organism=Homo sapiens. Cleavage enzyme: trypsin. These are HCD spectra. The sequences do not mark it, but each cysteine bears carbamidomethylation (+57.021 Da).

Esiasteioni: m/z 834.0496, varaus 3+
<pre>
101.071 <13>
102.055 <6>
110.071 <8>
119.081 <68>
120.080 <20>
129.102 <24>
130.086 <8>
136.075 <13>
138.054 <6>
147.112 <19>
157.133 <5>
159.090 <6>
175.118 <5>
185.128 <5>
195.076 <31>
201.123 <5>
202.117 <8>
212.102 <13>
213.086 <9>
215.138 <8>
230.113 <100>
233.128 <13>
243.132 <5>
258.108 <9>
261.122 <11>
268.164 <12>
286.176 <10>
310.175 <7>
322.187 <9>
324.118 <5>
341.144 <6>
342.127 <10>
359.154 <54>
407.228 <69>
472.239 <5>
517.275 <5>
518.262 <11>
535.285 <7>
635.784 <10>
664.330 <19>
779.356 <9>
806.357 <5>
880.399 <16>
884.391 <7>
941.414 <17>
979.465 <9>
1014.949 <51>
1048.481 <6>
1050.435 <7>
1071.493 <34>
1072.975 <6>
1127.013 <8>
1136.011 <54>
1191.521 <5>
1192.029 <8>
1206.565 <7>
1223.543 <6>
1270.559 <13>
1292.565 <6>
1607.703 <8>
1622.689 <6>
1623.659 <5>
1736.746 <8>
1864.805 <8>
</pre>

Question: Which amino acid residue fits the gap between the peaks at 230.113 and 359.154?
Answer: Taking the difference yields 129.041, in agreement with glutamate (E), residue mass 129.043.

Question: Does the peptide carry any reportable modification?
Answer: No, there is none to report.

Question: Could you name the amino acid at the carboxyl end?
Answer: Lysine, symbol K.

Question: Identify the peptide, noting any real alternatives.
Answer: TQEIFNCRIDEDVTDEQPYK
Confidence in the match: 99%
Also possible: n/a

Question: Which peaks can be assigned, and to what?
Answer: b2 (230.113); y3 (407.228); y18(2+) (1136.011); b3 (359.154); y16(2+) (1014.949); y17(2+) (1071.493); y1-H2O (129.102); immonium F (120.080); y5 (664.330); y1 (147.112); y15(2+) (941.414); y7 (880.399); immonium Q (101.071); int PY-CO (233.128); b2-H2O (212.102); immonium Y (136.075); int PY (261.122); y4-NH3 (518.262); b3-NH3 (342.127); b2-NH3 (213.086); y8 (979.465); y6 (779.356); int QE (258.108); y15-NH3 (1864.805); int EI-CO (215.138); a2 (202.117); y19-NH3(2+)+i (1192.029); y1-NH3 (130.086); y18-H2O(2+) (1127.013); y14(2+) (884.391); y2 (310.175); y4 (535.285); immonium E (102.055); b3-H2O (341.144); y10 (1223.543); y4-H2O (517.275); int EI (243.132); int VT (201.123); y19-NH3(2+) (1191.521); b4 (472.239)

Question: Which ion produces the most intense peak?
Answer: You are looking at b2 at m/z 230.113, which corresponds to the first 2 residues (TQ), charge 1+.

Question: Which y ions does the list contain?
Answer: y1, y2, y3, y4, y5, y6, y7, y8, y10, y14, y15, y16, y17 and y18.

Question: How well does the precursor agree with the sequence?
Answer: +1.8 ppm, based on a calculated m/z of 834.0481.

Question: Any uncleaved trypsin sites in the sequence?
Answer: Yes: after R8 (1 in all).